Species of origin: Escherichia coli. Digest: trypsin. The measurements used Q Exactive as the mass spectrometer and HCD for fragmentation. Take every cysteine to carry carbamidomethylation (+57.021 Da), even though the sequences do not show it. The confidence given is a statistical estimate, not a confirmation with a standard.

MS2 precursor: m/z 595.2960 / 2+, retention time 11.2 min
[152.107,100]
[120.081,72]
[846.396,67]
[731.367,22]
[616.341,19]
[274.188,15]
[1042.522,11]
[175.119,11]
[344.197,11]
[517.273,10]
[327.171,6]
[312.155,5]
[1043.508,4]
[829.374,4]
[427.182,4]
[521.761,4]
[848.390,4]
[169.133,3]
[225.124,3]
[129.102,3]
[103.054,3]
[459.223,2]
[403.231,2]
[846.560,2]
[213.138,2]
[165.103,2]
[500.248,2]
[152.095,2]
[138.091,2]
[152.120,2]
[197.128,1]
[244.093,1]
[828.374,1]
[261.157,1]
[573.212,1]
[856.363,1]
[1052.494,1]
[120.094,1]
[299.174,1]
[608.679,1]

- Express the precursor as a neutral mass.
  1188.577 Da. Working: subtract the proton mass 1.00728 from the m/z, then multiply by 2.

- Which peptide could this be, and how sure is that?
  FK[+68.0262]DDVNEVR
Confidence: 99%

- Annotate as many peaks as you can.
  y1 175.119
y2 274.188
y3 403.231
y4 517.273
y5 616.341
y6 731.367
y7 846.396
y8 1042.522
y8++ 521.761
b2 344.197
b3 459.223
y4-NH3 500.248
y7-NH3 829.374
b2-NH3 327.171
internal NE 244.093
internal K[+68.0262]D 312.155
internal K[+68.0262]DD 427.182
F immonium 120.081